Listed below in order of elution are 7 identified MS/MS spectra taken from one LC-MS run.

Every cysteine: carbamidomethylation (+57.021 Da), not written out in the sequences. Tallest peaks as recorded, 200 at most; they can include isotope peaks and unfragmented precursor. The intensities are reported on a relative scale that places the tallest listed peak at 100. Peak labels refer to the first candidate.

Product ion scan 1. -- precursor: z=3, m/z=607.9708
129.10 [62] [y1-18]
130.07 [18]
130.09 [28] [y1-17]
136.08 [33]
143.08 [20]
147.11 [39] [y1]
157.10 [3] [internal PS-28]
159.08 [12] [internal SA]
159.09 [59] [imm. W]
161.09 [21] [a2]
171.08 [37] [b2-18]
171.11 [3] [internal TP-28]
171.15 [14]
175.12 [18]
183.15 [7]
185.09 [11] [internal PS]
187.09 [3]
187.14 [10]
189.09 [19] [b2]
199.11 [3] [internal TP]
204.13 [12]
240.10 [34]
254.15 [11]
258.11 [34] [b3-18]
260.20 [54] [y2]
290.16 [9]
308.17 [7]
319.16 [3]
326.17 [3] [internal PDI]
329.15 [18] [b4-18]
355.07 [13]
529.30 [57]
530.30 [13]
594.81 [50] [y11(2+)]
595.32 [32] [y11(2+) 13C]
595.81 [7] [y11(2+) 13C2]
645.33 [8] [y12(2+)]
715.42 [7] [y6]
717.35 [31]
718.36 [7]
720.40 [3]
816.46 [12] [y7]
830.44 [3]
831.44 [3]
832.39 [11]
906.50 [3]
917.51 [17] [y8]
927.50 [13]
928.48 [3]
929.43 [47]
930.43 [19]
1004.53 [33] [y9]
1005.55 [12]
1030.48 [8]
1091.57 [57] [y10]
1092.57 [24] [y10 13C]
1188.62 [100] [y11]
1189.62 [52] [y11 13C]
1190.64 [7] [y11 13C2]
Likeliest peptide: STSAWTPSSTTSRPDIK
Estimated probability: 99%
Mods: none; Calculated monoisotopic mass: 1820.8905 Da; Explained intensity: 65%; Source protein: Syntaxin-71 (SYP71, Q9SF29); Residues: 130-146; Taxon: Arabidopsis thaliana

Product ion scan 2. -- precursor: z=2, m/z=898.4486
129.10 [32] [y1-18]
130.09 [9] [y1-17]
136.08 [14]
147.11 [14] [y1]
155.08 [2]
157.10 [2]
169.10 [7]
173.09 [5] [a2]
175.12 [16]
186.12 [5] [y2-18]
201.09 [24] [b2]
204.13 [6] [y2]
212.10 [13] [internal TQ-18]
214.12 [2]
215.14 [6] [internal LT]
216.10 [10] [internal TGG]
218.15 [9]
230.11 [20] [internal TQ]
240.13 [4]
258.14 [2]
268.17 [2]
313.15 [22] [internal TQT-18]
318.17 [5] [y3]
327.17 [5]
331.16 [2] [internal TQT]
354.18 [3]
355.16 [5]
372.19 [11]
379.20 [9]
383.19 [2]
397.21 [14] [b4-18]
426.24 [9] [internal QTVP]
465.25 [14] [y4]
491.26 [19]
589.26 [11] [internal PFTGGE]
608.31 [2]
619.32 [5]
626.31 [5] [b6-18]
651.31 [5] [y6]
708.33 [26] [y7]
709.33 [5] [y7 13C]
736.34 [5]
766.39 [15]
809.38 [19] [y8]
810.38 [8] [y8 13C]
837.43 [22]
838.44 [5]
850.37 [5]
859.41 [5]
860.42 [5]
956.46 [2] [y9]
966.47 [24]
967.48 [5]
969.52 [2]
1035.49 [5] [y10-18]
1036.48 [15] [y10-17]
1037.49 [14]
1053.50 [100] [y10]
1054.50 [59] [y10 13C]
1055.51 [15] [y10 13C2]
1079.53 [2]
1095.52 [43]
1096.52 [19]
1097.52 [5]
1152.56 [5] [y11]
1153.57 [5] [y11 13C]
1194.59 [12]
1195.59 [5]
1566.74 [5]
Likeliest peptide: EALTQTVPFTGGEFNGK
Estimated probability: 99%
Mods: none; Calculated monoisotopic mass: 1794.8788 Da; Explained intensity: 61%

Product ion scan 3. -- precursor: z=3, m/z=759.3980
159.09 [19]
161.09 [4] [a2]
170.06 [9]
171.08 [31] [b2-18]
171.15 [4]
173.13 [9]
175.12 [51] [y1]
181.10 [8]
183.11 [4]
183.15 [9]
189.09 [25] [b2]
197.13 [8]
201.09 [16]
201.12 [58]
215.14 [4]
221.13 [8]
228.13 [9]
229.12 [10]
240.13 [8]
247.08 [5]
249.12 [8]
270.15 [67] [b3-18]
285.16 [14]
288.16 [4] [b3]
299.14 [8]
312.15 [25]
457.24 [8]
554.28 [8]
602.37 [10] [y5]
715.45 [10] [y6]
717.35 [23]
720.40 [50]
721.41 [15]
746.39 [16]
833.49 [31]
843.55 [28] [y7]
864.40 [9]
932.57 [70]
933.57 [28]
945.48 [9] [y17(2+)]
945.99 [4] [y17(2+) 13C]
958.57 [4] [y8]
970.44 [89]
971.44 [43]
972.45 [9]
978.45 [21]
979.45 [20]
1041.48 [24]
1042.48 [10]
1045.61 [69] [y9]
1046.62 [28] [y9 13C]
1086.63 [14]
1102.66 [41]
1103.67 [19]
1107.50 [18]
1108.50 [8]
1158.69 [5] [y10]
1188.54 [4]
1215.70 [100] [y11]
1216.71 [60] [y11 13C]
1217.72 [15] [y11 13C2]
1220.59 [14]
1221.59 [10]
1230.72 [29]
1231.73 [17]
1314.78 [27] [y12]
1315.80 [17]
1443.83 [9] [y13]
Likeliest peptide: STVVDMAEEVGLSDKINTLVR
Estimated probability: 99%
Mods: none; Calculated monoisotopic mass: 2275.1730 Da; Explained intensity: 38%
Probably mixed in: QPIYVYYQLENFYQNHR, charge 3, m/z 759.04; its peaks: 554.28 (y4) | 717.35 (y5) | 978.45 (y7) | 1107.50 (y8) | 1220.59 (y9)

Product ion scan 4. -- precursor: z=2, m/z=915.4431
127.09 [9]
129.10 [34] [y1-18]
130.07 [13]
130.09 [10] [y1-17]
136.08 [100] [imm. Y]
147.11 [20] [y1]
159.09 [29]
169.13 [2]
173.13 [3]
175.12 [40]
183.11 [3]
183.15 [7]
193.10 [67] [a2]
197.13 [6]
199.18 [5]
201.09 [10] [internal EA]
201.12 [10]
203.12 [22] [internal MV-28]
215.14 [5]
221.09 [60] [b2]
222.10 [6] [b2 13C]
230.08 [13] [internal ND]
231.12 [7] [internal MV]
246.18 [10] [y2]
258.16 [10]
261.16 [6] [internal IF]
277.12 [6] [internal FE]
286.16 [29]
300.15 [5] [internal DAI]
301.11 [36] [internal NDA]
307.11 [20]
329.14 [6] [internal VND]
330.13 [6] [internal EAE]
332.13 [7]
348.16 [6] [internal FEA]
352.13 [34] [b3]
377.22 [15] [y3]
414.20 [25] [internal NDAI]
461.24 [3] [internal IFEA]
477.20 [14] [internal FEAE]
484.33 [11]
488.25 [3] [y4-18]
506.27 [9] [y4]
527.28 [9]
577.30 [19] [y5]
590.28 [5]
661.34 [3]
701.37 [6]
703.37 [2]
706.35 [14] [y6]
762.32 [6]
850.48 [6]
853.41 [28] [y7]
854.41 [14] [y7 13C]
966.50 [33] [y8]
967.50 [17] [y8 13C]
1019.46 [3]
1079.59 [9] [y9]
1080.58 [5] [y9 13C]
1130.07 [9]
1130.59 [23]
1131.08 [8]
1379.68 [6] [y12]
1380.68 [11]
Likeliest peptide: GYMVNDAIIFEAEMVK
Estimated probability: 99%
Mods: none; Calculated monoisotopic mass: 1828.8739 Da; Explained intensity: 69%

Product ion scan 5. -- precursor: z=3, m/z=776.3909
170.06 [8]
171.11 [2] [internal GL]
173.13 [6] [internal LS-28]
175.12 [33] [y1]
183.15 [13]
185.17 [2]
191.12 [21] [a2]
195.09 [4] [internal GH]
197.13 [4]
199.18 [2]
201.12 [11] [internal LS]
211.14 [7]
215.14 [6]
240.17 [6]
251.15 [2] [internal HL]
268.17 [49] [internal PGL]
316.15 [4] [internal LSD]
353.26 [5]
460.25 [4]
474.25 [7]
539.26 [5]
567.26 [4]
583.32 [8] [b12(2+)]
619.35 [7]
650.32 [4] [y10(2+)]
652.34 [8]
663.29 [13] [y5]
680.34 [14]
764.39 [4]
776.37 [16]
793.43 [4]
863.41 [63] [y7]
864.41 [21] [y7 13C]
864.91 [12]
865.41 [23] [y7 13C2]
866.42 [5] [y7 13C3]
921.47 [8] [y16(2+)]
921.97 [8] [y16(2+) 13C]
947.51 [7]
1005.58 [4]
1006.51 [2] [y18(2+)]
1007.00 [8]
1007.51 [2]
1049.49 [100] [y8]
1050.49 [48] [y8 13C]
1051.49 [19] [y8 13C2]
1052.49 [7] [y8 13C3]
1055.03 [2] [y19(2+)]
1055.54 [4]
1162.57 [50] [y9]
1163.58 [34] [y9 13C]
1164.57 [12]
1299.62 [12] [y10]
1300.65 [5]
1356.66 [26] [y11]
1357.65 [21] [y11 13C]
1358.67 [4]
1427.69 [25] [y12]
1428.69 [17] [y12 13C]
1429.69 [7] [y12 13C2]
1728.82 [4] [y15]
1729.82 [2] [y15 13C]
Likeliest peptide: AFPGLLSDVAGHLWSLCQAER
Estimated probability: 99%
Mods: only the fixed ones; Calculated monoisotopic mass: 2326.1528 Da; Explained intensity: 78%

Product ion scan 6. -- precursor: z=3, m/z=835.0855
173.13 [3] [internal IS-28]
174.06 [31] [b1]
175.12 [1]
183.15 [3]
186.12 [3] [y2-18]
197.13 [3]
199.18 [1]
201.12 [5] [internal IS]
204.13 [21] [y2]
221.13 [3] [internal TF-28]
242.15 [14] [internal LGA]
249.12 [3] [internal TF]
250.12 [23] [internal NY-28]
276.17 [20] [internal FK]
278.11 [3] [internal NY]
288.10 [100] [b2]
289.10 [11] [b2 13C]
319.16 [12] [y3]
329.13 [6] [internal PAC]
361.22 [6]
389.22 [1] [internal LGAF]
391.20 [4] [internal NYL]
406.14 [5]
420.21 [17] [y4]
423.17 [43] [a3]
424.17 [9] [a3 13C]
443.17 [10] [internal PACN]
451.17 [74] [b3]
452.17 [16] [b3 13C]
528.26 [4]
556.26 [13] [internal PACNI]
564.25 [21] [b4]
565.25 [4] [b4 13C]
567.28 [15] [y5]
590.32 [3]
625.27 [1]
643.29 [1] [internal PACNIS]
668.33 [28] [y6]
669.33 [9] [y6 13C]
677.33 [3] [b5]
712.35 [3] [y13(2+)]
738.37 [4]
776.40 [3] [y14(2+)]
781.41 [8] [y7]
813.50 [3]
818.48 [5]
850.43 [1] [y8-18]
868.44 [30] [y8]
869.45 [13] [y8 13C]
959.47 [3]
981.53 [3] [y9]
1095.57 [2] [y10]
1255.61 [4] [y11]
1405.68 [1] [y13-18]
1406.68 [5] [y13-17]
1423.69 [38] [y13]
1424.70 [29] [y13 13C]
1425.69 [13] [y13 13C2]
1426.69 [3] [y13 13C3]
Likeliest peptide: (ac)-MNYLLGAFKPACNISITFTDGK
Estimated probability: 99%
Mods: acetylation on the N-terminus; Calculated monoisotopic mass: 2502.2287 Da; Explained intensity: 94%; Source protein: Vacuolar protein sorting-associated protein 26A (VPS26A, Q9FJD0); Residues: 1-22; Taxon: Arabidopsis thaliana

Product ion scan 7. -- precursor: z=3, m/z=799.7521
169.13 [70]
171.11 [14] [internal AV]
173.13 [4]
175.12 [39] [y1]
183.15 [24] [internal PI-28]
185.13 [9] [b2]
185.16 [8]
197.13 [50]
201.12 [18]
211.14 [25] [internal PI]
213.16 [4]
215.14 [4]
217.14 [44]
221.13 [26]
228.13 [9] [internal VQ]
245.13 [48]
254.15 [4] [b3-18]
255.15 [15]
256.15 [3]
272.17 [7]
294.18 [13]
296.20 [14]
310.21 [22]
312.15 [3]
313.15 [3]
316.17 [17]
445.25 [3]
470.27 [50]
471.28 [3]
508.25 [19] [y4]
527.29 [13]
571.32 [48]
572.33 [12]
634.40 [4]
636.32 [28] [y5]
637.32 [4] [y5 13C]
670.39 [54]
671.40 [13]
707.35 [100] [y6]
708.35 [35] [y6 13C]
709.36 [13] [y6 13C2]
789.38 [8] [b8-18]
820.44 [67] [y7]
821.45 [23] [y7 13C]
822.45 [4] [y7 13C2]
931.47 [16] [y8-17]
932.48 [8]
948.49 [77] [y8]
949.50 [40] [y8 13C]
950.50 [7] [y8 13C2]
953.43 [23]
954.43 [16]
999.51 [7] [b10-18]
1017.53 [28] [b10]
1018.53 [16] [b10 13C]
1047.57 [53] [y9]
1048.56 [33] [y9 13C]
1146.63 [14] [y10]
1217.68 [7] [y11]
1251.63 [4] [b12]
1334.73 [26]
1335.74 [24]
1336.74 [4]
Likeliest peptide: LASYGVESPIYAVVQLAQTTMR
Estimated probability: 99%
Mods: none; Calculated monoisotopic mass: 2396.2410 Da; Explained intensity: 52%

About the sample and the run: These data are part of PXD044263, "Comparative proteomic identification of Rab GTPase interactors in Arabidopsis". Sample from Arabidopsis thaliana. The sample: strain: Col-0; material: roots; treatment: naphthyl acetic acid; dose: 5 µM; time: 3 days after treatment (17 days growth); medium: 0.3x Murashige and Skoog, 1% sucrose, liquid; extract: anti-GFP co-immunoprecipitation of crosslinked microsomes. Digest: trypsin. Instrument of acquisition: Q Exactive.